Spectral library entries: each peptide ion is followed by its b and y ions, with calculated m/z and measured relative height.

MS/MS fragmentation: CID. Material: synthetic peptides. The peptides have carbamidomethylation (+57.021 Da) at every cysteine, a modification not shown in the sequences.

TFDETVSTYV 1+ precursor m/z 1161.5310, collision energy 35
	364.150 / 47 [b3]
	493.193 / 70 [b4]
	568.298 / 23 [y5]
	594.241 / 70 [b5]
	669.345 / 23 [y6]
	693.309 / 326 [b6]
	780.341 / 116 [b7]
	881.389 / 302 [b8]
	1044.452 / 1000 [b9]

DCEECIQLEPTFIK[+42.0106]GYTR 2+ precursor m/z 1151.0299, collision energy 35
	496.251 / 40 [y4]
	534.150 / 20 [b4]
	627.330 / 10 [y10^2+]
	666.357 / 80 [y5]
	694.181 / 20 [b5]
	779.441 / 40 [y6]
	807.265 / 80 [b6]
	926.509 / 50 [y7]
	935.323 / 60 [b7]
	948.980 / 10 [y15^2+]
	1013.450 / 10 [b16^2+]
	1027.557 / 30 [y8]
	1048.407 / 200 [b8]
	1063.974 / 30 [b17^2+]
	1093.516 / 40 [y17^2+]
	1124.610 / 1000 [y9]
	1177.450 / 260 [b9]
	1253.652 / 370 [y10]
	1366.737 / 190 [y11]
	1375.550 / 20 [b11]
	1494.795 / 200 [y12]
	1522.619 / 20 [b12]
	1607.879 / 40 [y13]
	1635.703 / 50 [b13]
	1767.910 / 20 [y14]
	1805.808 / 50 [b14]

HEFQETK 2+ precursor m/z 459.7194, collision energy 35
	147.113 / 90 [y1]
	248.160 / 730 [y2]
	267.109 / 370 [b2]
	271.622 / 20 [b4^2+]
	326.669 / 20 [y5^2+]
	336.143 / 40 [b5^2+]
	377.203 / 60 [y3]
	386.667 / 60 [b6^2+]
	391.190 / 20 [y6^2+]
	414.177 / 100 [b3]
	505.262 / 100 [y4]
	542.236 / 110 [b4]
	652.330 / 740 [y5]
	671.278 / 1000 [b5]
	772.326 / 190 [b6]
	781.373 / 510 [y6]